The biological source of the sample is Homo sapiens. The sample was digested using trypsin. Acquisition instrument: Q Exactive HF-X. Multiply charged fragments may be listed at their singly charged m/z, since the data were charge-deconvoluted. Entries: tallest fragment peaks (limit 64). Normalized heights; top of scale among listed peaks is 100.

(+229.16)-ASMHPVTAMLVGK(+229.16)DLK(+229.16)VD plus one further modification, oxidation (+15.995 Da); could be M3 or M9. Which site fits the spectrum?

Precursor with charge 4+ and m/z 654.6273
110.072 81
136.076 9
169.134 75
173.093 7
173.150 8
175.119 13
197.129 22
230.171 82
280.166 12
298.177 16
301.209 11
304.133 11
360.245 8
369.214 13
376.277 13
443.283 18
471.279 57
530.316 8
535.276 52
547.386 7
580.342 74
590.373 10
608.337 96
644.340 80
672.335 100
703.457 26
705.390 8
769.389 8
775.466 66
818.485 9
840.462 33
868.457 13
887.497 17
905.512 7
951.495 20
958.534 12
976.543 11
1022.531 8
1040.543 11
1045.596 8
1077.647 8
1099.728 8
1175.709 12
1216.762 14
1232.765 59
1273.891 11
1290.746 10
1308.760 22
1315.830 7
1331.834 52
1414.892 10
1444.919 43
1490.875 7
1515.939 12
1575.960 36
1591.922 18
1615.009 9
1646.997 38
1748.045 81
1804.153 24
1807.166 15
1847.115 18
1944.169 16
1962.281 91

The ions b3 at 535.276, b4 at 672.335 and y12 at 1748.045 fit M3 and not M9. The modification is assigned to M3: (+229.16)-ASM(+15.99)HPVTAMLVGK(+229.16)DLK(+229.16)VD.

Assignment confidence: 0.99
Labelled peaks:
y3: 590.37
y4: 703.46
y5: 818.49
y7: 1232.77
y8: 1331.83
y9: 1444.92
y10: 1575.96
y11: 1647.00
y12: 1748.05
y13: 1847.12
y14: 1944.17
b1: 301.21
b3: 535.28
b4: 672.34
b5: 769.39
b6: 868.46
b8: 1040.54
b3-CH4SO: 471.28
b4-CH4SO: 608.34
b5-CH4SO: 705.39
b7-CH4SO: 905.51
b7-H2O: 951.50
b8-CH4SO: 976.54
b8-H2O: 1022.53
a2: 360.25
a4: 644.34
a6: 840.46
internal PVT-H2O: 280.17
internal PVT: 298.18
internal TAM: 304.13
internal PVTA: 369.21
internal GK(+229.16)D: 530.32
imm(H): 110.07
intact tag: 230.17